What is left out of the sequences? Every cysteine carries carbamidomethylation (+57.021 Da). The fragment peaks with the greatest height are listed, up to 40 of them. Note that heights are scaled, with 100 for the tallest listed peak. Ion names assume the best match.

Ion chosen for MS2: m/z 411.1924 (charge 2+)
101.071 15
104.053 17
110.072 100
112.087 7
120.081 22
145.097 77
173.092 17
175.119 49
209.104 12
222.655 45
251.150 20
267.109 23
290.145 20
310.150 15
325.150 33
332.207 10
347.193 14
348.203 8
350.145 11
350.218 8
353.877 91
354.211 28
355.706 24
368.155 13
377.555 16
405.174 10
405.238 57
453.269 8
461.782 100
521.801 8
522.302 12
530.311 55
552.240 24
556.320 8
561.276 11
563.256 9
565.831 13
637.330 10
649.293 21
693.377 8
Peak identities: a2 145.097, y1 175.119, y5++ 325.150, y4 552.240, immonium F 120.081, y5 649.293, y2 290.145, b2 173.092, y3 405.174, immonium R-NH3 112.087
Assignment: TAPFDS(fo)R [0.90]
Elemental formula: C35H52N10O13
Cleavages seen: 5 of 6
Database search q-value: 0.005
Source protein: Cytochrome c oxidase subunit 6B1 (Cox6b1, P56391)

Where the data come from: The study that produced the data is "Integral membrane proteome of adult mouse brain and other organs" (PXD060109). The sample derives from Mus musculus. Conditions of this sample: genotype: wild type; material: heart; extract: integral membrane fraction (carbonate-extracted); time: adult. Enzyme used for proteolysis: trypsin.